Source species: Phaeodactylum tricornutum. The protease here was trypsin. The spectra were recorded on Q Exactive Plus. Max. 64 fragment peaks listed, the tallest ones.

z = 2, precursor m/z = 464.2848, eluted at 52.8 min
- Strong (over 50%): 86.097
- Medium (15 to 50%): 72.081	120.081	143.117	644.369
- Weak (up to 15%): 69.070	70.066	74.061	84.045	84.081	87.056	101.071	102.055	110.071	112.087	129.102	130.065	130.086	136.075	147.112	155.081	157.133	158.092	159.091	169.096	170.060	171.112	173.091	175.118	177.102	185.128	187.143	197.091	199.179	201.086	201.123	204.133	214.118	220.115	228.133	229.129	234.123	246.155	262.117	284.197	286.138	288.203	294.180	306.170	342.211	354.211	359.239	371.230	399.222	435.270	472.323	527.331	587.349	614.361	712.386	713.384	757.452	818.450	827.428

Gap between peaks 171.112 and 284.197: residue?
The difference is 113.085, which corresponds to leucine or isoleucine (L/I), residue mass 113.084.

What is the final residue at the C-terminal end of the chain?
R = arginine.

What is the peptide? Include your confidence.
GLIGDIIAR
Confidence in the match: almost certain

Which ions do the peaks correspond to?
86.097 -> imm L/I, 112.087 -> imm R-NH3, 143.117 -> a2, 157.133 -> IA-CO internal, 158.092 -> y1-NH3, 171.112 -> b2, 175.118 -> y1, 185.128 -> IA internal, 229.129 -> y2-NH3, 246.155 -> y2, 284.197 -> b3, 286.138 -> IGD internal, 294.180 -> y5++, 342.211 -> y3-NH3, 359.239 -> y3, 399.222 -> LIGD internal, 472.323 -> y4, 587.349 -> y5, 644.369 -> y6, 757.452 -> y7